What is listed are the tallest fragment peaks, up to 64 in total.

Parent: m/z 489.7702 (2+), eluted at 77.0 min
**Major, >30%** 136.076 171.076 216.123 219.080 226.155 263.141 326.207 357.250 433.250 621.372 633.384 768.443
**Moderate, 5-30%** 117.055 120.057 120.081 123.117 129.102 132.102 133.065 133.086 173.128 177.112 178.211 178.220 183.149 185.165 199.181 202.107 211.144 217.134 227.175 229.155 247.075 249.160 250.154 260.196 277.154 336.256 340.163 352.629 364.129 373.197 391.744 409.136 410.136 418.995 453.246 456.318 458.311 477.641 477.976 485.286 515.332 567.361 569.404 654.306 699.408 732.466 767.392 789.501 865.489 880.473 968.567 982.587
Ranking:
1) DMYLVPKL (0.99)
Modified residues: none; Explained intensity: 26%; Bond coverage: 6 of 7; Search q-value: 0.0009; Taxon: Homo sapiens; Residues the ladder does not order: D1-M2
Peak assignments: y1+ +L 132.102; y2+ +K 260.196; y3+ +P 357.250; y4+ +V 456.318; y5+ +L 569.404; y6+ +Y 732.466; b2+ +DM 247.075; b3+ +Y 410.136; a2+ 219.080; Y immonium 136.076

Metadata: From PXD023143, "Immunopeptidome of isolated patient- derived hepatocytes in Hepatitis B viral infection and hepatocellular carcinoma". Sample from Homo sapiens. Conditions of this sample: extract: HLA-I bound peptides (immunoprecipitation). The peptides were not produced by a protease digestion step. How were the spectra acquired? On Orbitrap Fusion Lumos, using HCD.